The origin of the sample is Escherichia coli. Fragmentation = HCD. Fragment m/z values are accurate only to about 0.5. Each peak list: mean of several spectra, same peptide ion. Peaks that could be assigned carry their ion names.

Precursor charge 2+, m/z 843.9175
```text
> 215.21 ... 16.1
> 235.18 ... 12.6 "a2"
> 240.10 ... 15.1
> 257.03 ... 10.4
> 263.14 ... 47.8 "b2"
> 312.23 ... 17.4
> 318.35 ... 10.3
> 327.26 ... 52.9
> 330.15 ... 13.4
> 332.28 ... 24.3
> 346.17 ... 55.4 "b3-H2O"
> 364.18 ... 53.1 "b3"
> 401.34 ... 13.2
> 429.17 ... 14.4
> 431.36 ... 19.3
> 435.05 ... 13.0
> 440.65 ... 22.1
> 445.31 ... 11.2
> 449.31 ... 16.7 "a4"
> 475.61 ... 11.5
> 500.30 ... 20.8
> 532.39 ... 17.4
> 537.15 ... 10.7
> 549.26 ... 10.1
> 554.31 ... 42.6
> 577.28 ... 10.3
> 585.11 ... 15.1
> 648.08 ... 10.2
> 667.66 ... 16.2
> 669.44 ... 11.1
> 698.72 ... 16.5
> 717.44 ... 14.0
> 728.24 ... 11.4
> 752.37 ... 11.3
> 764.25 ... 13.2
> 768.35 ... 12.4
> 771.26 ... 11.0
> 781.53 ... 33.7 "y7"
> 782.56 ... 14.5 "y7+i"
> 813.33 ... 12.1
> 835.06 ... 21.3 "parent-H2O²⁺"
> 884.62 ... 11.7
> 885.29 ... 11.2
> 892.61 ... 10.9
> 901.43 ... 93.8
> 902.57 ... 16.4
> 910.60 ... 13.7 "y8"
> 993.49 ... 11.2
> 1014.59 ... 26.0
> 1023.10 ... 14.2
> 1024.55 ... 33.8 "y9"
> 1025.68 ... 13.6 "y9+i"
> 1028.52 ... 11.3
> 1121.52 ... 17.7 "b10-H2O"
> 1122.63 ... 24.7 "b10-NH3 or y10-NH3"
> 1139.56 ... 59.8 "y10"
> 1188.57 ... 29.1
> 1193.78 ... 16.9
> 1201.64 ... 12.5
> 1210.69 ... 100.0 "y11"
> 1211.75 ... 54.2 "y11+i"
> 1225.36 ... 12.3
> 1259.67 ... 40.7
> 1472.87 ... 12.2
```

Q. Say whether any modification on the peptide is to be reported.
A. Yes, specifically a heavy SILAC label on L10.

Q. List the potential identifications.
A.
- FDTIADNENL[+6.0201]NISSK (99%)

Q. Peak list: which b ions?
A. b2 and b3.

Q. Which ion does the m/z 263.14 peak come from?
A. m/z 263.14 is identified as b2, representing the first 2 residues (FD), charge 1+.

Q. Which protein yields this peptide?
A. Membrane protein insertase YidC (yidC, P25714), residues 235 to 249.

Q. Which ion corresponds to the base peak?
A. Peak m/z 1210.69 -> y11: the last 11 residues (ADNENLNISSK), charge 1+.